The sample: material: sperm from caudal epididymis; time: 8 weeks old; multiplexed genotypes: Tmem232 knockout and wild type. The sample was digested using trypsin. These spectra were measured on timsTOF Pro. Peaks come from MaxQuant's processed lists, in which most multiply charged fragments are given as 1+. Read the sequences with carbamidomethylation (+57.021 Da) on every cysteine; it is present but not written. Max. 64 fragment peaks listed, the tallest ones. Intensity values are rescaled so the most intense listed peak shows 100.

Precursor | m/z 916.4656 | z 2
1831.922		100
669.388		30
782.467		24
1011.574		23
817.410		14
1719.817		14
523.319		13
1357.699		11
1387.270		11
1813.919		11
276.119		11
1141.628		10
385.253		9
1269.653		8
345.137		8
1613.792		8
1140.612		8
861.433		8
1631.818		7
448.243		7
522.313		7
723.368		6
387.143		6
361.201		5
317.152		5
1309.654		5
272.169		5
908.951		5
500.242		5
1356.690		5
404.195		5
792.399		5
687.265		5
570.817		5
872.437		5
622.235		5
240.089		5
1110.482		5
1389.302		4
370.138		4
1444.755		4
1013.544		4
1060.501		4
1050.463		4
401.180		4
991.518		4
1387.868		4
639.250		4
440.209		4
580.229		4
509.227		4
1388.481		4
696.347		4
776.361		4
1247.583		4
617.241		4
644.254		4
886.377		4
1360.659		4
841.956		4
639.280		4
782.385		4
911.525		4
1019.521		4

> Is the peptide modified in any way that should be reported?
No, nothing to report.

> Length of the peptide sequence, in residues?
16 amino acid residues.

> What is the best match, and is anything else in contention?
LSSTSSEETQLFHIPR
Confidence: 99%
Competing matches: none

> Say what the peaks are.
{"y2": 272.169, "int. SST": 276.119, "y3": 385.253, "y4": 522.313, "y9(2+)": 570.817, "y5": 669.388, "y6": 782.467, "y8": 1011.574, "b10": 1050.463, "y9": 1140.612, "y10": 1269.653, "y11": 1356.690, "y14-18": 1613.792, "y14": 1631.818, "precursor": 1831.922}

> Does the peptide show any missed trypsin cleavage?
None.

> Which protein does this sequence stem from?
Prominin-2 (Prom2, Q3UUY6), residues 814 to 829.